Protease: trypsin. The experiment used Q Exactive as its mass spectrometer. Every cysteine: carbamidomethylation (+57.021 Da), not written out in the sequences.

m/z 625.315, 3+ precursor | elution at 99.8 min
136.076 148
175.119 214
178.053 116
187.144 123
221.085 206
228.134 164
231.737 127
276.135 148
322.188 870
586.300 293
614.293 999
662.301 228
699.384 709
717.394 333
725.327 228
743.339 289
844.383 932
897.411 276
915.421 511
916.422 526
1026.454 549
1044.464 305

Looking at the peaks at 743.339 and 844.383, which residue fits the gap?
A gap of 101.044 fits threonine (T), residue mass 101.048.

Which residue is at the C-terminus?
Arginine, i.e. R.

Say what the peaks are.
y4 614.293, y6 844.383, y2 322.188, b7-H2O 699.384, y8-H2O 1026.454, y7 isotope 916.422, y7 915.421, b7 717.394, y8 1044.464, b6-H2O 586.300, y5 743.339, y7-H2O 897.411, y5-H2O 725.327, y1 175.119, internal IGG 228.134, b2 276.135, immonium Y 136.076

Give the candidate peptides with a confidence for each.
QFTIGGLLEATEYEFR
Est. probability: 99%

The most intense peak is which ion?
m/z 614.293 is due to y4, that is, the last 4 residues (YEFR), charge 1+.

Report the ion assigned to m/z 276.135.
m/z 276.135 is identified as b2, representing the first 2 residues (QF), charge 1+.

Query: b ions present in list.
b2 and b7.

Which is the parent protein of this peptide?
Titin (Ttn, A2ASS6), residues 32278 to 32293.